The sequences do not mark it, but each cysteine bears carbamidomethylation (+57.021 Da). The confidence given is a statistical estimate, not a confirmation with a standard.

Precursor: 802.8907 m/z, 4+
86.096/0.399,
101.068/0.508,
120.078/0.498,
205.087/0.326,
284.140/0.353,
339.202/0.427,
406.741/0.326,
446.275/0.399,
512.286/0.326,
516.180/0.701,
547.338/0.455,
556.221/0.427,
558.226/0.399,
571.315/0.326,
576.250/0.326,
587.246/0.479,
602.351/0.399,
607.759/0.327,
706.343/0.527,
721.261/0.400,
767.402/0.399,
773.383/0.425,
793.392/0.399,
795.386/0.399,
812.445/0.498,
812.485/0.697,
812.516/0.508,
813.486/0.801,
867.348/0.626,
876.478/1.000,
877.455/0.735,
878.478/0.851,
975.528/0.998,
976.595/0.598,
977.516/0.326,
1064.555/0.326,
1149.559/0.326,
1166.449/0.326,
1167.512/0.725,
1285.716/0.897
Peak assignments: 602.351 y4 | 812.485 y6 | 406.741 y6++ | 571.315 y9++ | 512.286 y8-NH3++ | 86.096 imm(L/I) | 120.078 imm(F)
Proposed peptide: EGEAAGACPEEIFSALQYSGTEVPLQWLR
Confidence in the match: about even
Measured neutral mass: 3207.534 Da

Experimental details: Species of origin: Homo sapiens. Sample conditions: material: induced pluripotent stem cells; strain: 32R1-P32. Digested with trypsin. Spectra were acquired on TripleTOF 5600.